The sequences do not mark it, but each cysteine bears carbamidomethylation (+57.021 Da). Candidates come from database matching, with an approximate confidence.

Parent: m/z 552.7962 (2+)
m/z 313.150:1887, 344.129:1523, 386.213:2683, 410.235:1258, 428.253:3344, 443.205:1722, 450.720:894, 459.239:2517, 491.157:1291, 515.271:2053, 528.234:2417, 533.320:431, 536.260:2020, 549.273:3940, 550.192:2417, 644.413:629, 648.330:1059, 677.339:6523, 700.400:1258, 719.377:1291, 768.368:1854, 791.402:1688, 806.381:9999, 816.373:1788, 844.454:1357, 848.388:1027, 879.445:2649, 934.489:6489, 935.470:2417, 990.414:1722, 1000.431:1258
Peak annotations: y3 +PNR at 386.21, y4 +Y at 549.27, y5 +Q at 677.34, y6 +E at 806.38, y7 +K at 934.49, b4 at 428.25, b6 +QY at 719.38, b4-H2O at 410.24
Call: AVKEQYPNR
Confidence: 0.99
Modifications: none; Formula: C48H77N15O15; Theoretical neutral mass: 1103.5724 Da; Error: +5.0 ppm; Share of listed intensity explained: 48%; Observed mass: 1103.578 Da; Order taken from the database: A1-V2, P7-R9

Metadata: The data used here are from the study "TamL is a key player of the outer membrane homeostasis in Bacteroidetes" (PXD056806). The origin of the sample is Flavobacterium johnsoniae. Recorded for this sample: medium: CYE medium. Cleavage enzyme: trypsin. These spectra were measured on timsTOF Pro.